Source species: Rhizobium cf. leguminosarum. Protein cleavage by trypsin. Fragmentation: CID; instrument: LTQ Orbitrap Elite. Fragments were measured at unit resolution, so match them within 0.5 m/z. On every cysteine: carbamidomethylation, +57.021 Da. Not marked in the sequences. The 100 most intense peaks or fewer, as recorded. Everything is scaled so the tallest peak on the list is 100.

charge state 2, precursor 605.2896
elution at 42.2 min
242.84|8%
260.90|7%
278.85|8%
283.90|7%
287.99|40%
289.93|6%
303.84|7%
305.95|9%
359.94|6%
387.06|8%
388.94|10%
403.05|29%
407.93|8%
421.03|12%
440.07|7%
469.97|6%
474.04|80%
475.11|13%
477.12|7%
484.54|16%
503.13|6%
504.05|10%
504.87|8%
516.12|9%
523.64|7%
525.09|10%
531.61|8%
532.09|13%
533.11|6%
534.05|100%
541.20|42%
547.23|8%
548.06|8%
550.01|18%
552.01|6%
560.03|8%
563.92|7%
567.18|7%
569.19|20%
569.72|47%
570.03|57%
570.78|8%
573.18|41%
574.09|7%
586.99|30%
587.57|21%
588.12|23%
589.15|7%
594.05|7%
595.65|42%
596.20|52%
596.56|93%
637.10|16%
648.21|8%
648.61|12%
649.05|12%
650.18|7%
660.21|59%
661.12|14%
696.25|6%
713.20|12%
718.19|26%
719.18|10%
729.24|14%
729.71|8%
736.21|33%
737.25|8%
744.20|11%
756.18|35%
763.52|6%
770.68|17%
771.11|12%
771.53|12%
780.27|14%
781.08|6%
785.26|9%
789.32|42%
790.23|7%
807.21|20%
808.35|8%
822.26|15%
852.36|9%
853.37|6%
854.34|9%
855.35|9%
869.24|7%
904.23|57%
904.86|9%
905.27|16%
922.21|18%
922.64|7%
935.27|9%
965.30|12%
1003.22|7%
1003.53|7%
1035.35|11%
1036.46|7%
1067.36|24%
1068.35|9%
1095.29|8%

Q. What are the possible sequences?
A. AAYDESVADLR (confidence 99%)

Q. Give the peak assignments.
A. y9^2 (534.05) | parent-18^2 (596.56) | y4 (474.04) | y6 (660.21) | y10^2 (570.03) | y8 (904.23) | y7 (789.32) | y5 (573.18) | y2 or b3-18 (287.99) | b7 (736.21) | y3 or b4-18 (403.05) | b7-18 (718.19) | y9 (1067.36) | b8 (807.21) | b9 (922.21) | b5 (550.01) | b6 (637.10) | y6 M+1 (661.12) | y4 M+1 (475.11) | b5-18 (532.09) | b4 (421.03) | b10 (1035.35) | b7-18 M+1 (719.18) | y9 M+1 (1068.35) | b3 (305.95) | b8 M+1 (808.35) | b7 M+1 (737.25) | y5 M+1 (574.09) | y7 M+1 (790.23) | b10 M+1 (1036.46)

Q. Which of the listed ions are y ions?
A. y4, y5, y6, y7, y8, y9 and y10.

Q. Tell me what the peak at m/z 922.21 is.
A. The annotation at m/z 922.21 is b9, which stands for the first 9 residues (AAYDESVAD), charge 1+.

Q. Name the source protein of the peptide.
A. Secretion protein HlyD (B5P46_27730, A0A4Q1TKG0, Rhizobium leguminosarum), residues 119 to 129.

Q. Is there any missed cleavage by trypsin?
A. None present.